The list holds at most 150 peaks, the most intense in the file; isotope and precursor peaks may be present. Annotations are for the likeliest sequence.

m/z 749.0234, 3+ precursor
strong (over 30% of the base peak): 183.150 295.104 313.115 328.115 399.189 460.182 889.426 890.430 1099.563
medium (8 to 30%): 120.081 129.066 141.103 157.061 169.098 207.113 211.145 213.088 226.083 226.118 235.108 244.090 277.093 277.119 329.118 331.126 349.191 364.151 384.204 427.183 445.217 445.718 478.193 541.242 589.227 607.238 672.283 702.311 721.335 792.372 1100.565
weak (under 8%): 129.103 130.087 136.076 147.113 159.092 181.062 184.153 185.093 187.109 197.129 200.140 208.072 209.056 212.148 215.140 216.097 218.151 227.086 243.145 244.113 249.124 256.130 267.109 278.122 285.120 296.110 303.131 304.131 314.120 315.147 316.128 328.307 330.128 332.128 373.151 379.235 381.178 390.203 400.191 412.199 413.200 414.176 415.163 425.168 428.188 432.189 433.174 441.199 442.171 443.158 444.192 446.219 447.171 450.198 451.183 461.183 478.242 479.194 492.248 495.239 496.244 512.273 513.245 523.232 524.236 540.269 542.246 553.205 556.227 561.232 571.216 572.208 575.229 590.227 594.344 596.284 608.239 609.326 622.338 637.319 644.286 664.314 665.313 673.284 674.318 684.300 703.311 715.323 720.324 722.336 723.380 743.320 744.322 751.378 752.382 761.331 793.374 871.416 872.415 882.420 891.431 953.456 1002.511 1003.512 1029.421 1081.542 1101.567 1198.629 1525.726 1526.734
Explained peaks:
- int(PDD), 328.115
- y8, 889.426
- b3-H2O, 313.115
- y10, 1099.563
- b4-H2O, 460.182
- int(IP-CO), 183.150
- y8 M+1, 890.430
- b5-H2O, 589.227
- b2-H2O, 226.083
- y8++, 445.217
- int(FE), 277.119
- y10 M+1, 1100.565
- int(PDDV), 427.183
- y6, 721.335
- imm. F, 120.081
- b5, 607.238
- int(PAGWE), 541.242
- b1, 157.061
- int(PD), 213.088
- b3, 331.126
- y7, 792.372
- int(IP), 211.145
- int(SFE), 364.151
- int(PDD) M+1, 329.118
- b4, 478.193
- b6-H2O, 702.311
- y3, 349.191
- int(PA-CO), 141.103
- int(PA), 169.098
- int(PAGWEM), 672.283
- int(SF-CO), 207.113
- y8++ M+1, 445.718
- int(PAG), 226.118
- a1, 129.066
- int(SF), 235.108
- b4-H2O M+1, 461.183
- y9, 1002.511
- int(PAGW), 412.199
- b5-H2O M+1, 590.227
- y2, 218.151
- y6 M+1, 722.336
- int(IPDD), 441.199
- int(PDDVP), 524.236
- y8 M+2, 891.431
- int(GWE), 373.151
- y1, 147.113
- int(EMA-H2O), 314.120
- y7 M+1, 793.374
- y1-H2O, 129.103
- y5, 664.314
- int(PD-CO), 185.093
- y10 M+2, 1101.567
- b5 M+1, 608.239
- imm. W, 159.092
- int(PDDV) M+1, 428.188
- y8-H2O, 871.416
- b6-H2O M+1, 703.311
- int(PAGWE) M+1, 542.246
- y1-NH3, 130.087
- int(FE-CO), 249.124
- a2, 216.097
- int(SSFE), 451.183
- int(VP), 197.129
- int(FEI), 390.203
- int(PDDVPL), 637.319
- int(FE) M+1, 278.122
- y9 M+1, 1003.512
- int(PAGWEM) M+1, 673.284
- int(AGWE), 444.192
- int(IP-CO) M+1, 184.153
- y11, 1198.629
- int(PLPAGW), 622.338
- b6, 720.324
- int(EMA), 332.128
- int(WE), 316.128
- y14 M+1, 1526.734
- y2-H2O, 200.140
- y8++ M+2, 446.219
- int(PLPA), 379.235
- y14, 1525.726
- a4, 450.198
- y10-H2O, 1081.542
- b9-H2O, 1029.421
- int(WEM), 447.171
- int(PAGW) M+1, 413.200
- b2-H2O M+1, 227.086
- b4 M+1, 479.194
- y8-H2O M+1, 872.415
- a3, 303.131
- y5 M+1, 665.313
- int(IP) M+1, 212.148
- int(AGW), 315.147
- int(DDV), 330.128
Peptide call: [Formyl]-QSSFEIPDDVPLPAGWEMAK
Estimated confidence: 90%
Explained intensity: 78% | Source protein: Transcriptional coactivator YAP1 (YAP1, P46937) | Residues the ladder does not order: P7-D9, W16-E17

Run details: The material is from Homo sapiens. The digestion used trypsin. Tandem mass spectra were obtained on LTQ Orbitrap Elite by means of HCD fragmentation.